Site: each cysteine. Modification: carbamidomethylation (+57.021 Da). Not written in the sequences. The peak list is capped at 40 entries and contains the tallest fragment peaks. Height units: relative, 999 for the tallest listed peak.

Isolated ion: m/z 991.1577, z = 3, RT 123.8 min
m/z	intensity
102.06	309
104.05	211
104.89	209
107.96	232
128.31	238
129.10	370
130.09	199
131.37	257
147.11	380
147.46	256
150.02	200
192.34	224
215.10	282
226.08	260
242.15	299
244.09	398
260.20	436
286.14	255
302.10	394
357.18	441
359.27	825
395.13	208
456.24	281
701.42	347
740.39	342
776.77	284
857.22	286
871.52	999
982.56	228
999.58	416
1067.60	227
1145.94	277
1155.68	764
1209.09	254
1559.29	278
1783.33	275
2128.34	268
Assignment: AAVDVGNIQDEMETVDEGVQGINEVVLK, probability 90%
Modified residues: none | Precursor error: +0.7 ppm | Intensity explained: 66% | Observed mass: 2970.451 Da | Termini: one end was not made by the enzyme | Order not shown by the fragments: A1-V3, G6-I8, Q9-E17, G18-V19, G21-I22, N23-V25
Ions assigned: y1 +K 147.11 | y2 +L 260.20 | y3 +V 359.27 | y6 +NEV 701.42 | y8 +GI 871.52 | y9 +Q 999.58 | y11 +GV 1155.68 | b3 +AAV 242.15 | b4 +D 357.18 | b5 +V 456.24 | b8 +GNI 740.39 | y1-H2O 129.10 | y1-NH3 130.09 | y9-NH3 982.56 | internal VD 215.10 | internal QD 244.09 | internal AVD 286.14 | internal DEG 302.10 | imm E 102.06 | imm M 104.05

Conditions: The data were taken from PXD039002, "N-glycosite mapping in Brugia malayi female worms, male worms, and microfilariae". Material from Brugia malayi was analysed. Sample details: material: whole worms; time: adult female; treatment: PNGase F deglycosylation in 18O water; extract: total tryptic peptides (no enrichment). Protease used: trypsin. Instrument: Q Exactive, HCD.